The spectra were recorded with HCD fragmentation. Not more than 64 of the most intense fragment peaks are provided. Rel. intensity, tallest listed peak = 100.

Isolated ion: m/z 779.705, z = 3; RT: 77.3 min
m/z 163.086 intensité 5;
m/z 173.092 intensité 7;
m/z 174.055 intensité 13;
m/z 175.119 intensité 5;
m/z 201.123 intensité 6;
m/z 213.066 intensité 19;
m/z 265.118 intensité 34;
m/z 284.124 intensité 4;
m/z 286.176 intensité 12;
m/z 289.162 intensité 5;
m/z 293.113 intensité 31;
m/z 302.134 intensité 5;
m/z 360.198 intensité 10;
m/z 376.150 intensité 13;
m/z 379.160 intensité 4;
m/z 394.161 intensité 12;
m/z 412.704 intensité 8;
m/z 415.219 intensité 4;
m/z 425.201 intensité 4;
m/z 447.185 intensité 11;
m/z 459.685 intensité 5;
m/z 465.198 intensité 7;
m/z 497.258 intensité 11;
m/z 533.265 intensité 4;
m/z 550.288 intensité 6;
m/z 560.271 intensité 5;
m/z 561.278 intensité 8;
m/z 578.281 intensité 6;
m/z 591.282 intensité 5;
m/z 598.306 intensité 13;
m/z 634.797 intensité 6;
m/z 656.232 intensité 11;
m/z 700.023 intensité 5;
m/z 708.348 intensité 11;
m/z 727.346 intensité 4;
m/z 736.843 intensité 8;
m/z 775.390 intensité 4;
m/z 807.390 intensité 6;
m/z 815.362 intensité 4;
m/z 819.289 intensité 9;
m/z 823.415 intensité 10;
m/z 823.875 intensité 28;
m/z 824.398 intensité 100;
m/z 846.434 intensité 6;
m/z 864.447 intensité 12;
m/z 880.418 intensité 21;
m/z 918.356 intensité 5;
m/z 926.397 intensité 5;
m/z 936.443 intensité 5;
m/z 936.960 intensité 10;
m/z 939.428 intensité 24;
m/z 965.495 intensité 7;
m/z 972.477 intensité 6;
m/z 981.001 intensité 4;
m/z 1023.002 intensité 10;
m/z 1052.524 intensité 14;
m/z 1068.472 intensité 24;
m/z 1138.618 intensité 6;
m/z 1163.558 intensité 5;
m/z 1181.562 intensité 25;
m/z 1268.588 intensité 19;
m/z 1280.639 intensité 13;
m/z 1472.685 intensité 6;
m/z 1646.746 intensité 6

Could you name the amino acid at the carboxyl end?
It is arginine (R).

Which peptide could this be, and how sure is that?
YETALLSSGFSLEDPQ[+0.9840]THANR, confident, 99%

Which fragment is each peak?
y1 +R (175.119), y2 +N (289.162), y3 +A (360.198), y4 +H (497.258), y5 +T (598.306), y6 +Q[+0.9840] (727.346), y7 +P (824.398), y7²⁺ (412.704), y8 +D (939.428), y9 +E (1068.472), y10 +L (1181.562), y10²⁺ (591.282), y11 +S (1268.588), y11²⁺ (634.797), y13 +GF (1472.685), y13²⁺ (736.843), y15 +SS (1646.746), y15²⁺ (823.875), y16²⁺ +L (880.418), y17²⁺ +L (936.960), y18²⁺ +A (972.477), y19²⁺ +T (1023.002), b2 +YE (293.113), b3 +T (394.161), b4 +A (465.198), b5 +L (578.281), y15-NH3²⁺ (815.362), b3-H2O (376.150), b4-H2O (447.185), b5-H2O (560.271), a2 (265.118), a5 (550.288), int TA (173.092), int LS (201.123), int ETA-H2O (284.124), int TAL (286.176), int ETA (302.134), int SSGF (379.160), int ETAL (415.219)

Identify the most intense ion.
m/z 824.398 is identified as y7, representing the last 7 residues (PQTHANR), charge 1+.